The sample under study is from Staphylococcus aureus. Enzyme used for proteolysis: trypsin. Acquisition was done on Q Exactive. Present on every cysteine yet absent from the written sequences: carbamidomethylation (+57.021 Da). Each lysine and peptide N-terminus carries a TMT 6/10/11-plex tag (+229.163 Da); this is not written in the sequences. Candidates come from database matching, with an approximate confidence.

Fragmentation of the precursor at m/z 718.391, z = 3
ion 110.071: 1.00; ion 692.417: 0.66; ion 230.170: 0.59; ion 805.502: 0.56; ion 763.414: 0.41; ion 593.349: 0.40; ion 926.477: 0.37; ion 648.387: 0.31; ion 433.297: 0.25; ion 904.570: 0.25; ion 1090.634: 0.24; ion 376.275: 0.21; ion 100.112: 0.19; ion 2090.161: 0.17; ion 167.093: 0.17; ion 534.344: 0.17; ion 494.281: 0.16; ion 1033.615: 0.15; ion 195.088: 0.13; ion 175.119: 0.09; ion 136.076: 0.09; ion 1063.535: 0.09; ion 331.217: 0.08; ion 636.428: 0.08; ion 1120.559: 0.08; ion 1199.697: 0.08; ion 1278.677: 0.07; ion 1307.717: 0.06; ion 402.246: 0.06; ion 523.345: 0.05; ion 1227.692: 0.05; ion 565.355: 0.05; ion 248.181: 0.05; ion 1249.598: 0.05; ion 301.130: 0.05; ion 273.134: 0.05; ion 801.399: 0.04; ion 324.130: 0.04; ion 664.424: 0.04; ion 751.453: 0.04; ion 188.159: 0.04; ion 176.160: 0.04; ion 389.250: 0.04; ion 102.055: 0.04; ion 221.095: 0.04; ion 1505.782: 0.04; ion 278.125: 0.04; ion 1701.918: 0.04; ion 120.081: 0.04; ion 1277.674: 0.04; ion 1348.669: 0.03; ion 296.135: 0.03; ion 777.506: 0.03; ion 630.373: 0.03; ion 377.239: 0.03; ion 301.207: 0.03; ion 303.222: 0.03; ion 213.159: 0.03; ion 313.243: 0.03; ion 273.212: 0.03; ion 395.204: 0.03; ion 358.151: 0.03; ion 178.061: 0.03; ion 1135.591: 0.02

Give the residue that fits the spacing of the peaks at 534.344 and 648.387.
A difference of 114.043 is observed; it matches asparagine (N), residue mass 114.043.

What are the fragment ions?
Imm-E: 102.06
Imm-H: 110.07
Imm-Y: 136.08
internal-GH-CO: 167.09
internal-GH: 195.09
internal-VL: 213.16
tag ion: 230.17
internal-HY-CO: 273.13
internal-HY: 301.13
a1: 303.22
internal-EGH: 324.13
b1: 331.22
internal-GHY: 358.15
y1: 376.28
y2: 433.30
b2: 494.28
y3: 534.34
a3: 565.36
b3: 593.35
y4-H2O: 630.37
y4: 648.39
a4: 664.42
b4: 692.42
y5: 763.41
a5: 777.51
b5: 805.50
b6: 904.57
y6: 926.48
b7: 1033.62
y7: 1063.54
b8: 1090.63
y8: 1120.56
a9: 1199.70
b9: 1227.69
y9: 1249.60
y10: 1348.67
b11: 1505.78

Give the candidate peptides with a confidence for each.
#1 TYVVLVEGHYDNTGK | 99%

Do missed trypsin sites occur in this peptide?
No.

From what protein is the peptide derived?
Clumping factor B (clfB, Q99R07), residues 484 to 498.

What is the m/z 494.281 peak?
m/z 494.281 is b2: the first 2 residues (TY), charge 1+.